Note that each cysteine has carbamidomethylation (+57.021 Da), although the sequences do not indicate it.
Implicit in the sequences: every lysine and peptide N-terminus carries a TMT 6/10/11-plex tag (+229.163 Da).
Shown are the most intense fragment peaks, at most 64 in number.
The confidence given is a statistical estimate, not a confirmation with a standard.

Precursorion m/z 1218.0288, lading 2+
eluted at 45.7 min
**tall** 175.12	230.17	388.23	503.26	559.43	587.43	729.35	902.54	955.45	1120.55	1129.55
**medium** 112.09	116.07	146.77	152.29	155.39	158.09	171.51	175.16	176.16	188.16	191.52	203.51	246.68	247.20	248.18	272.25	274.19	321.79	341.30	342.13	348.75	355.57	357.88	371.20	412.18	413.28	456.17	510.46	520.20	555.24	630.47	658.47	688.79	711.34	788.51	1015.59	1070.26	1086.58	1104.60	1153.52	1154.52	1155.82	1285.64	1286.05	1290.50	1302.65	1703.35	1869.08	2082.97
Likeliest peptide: KAEDS[Phospho]DS[Phospho]EPEPEDNVR
Confidence: near certain
Modified residues: phosphorylation on S5 and phosphorylation on S7
Calculated mass: 2434.0344 Da
Mass error: +3.5 ppm
Matched intensity: 63%
Cleavages seen: 9 of 15
From protein: 5'-3' exoribonuclease 2 (XRN2, Q9H0D6)
Position in protein: 495-510
Stretches of unproven order: E3-D4, S5-E8, P9-E10, P11-E12
Peak annotations: {"imm R-NH3": 112.09, "y1-NH3": 158.09, "y1": 175.12, "tag ion": 230.17, "y2": 274.19, "int PED": 342.13, "y3-NH3": 371.20, "y3": 388.23, "int PEDN": 456.17, "y4": 503.26, "int PEDNV": 555.24, "a1": 559.43, "b1": 587.43, "a2": 630.47, "b2": 658.47, "y6-H2O": 711.34, "y6": 729.35, "b4": 902.54, "y8": 955.45, "b6-H3PO4": 1086.58, "y10-H3PO4": 1153.52, "y10-H3PO4 isotope": 1154.52}

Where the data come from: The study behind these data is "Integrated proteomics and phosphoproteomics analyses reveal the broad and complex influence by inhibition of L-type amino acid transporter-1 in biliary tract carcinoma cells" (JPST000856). In terms of species, the sample is from Homo sapiens. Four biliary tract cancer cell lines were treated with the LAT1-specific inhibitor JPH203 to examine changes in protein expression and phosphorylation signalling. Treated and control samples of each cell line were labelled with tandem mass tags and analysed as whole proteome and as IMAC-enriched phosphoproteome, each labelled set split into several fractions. Conditions of this sample: strain: KKU-100; material: biliary tract cancer cells; extract: IMAC phosphopeptide enrichment. enzyme=trypsin. Instrument of acquisition: Q Exactive.